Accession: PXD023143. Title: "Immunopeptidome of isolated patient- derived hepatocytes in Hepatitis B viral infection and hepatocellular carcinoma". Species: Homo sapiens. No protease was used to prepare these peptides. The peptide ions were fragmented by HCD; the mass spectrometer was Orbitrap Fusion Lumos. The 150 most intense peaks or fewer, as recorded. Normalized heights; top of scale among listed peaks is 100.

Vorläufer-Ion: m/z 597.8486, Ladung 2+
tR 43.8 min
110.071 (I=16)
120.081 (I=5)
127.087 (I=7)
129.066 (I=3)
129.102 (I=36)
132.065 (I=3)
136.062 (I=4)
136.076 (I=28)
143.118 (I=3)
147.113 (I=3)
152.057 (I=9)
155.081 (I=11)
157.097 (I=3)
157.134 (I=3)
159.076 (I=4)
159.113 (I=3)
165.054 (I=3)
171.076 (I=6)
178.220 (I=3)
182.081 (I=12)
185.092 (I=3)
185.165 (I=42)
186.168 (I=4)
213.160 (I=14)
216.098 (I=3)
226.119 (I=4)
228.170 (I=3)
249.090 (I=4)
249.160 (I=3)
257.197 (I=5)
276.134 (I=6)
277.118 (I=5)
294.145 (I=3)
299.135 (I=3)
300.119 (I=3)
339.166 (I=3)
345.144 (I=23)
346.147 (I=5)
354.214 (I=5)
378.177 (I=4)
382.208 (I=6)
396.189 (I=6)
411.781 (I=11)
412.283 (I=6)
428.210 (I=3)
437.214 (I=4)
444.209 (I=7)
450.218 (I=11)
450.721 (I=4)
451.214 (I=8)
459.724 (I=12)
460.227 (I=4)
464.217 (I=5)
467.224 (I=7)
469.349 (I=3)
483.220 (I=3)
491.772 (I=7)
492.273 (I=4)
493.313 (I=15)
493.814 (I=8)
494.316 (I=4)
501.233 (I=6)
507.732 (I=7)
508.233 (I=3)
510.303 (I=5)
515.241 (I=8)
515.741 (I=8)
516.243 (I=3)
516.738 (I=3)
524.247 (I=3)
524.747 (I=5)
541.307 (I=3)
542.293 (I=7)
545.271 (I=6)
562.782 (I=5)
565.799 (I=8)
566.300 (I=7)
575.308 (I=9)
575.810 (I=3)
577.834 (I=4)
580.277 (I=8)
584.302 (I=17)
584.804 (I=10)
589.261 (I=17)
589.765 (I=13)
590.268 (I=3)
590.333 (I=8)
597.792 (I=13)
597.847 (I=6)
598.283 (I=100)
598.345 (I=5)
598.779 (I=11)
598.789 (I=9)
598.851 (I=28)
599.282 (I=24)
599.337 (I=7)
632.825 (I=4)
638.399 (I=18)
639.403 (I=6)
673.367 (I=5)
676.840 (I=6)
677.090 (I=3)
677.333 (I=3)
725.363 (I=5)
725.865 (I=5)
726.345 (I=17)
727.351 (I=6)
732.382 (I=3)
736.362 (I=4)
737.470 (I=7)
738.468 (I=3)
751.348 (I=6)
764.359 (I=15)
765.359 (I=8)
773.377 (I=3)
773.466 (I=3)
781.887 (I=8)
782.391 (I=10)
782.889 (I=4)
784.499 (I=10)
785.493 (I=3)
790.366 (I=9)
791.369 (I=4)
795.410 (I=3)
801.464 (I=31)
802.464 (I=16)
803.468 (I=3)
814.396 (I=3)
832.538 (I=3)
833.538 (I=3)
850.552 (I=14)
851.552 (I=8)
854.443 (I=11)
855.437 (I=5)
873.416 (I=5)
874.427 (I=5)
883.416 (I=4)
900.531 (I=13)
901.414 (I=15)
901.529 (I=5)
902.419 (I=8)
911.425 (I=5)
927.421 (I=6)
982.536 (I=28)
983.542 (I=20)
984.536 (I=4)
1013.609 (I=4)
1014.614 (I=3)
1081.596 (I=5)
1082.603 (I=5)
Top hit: IVKKPGNIYY 99%
Calculated mass: 1193.6808 Da | Share of listed intensity explained: 24% | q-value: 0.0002 | Protein: Uncharacterized protein C1orf50 (C1orf50, Q9BV19) | Protein's organism: Homo sapiens | Observed mass: 1193.683 Da
Labelled peaks:
185.165	a2
982.536	y8
136.076	imm Y
345.144	y2
983.542	y8 13C
726.345	y6
850.552	b8
213.160	b2
182.081	y1
854.443	y7
851.552	b8 13C
737.470	b7
491.772	y8²⁺
382.208	PGNI internal
597.847	prec²⁺
545.271	PGNIY internal
727.351	y6 13C
1082.603	y9 13C
1081.596	y9
346.147	y2 13C
598.345	prec²⁺ 13C
186.168	a2 13C
492.273	y8²⁺ 13C
1013.609	b9
541.307	y9²⁺
738.468	b7 13C
832.538	b8-H2O
833.538	b8-H2O 13C
1014.614	b9 13C
469.349	b4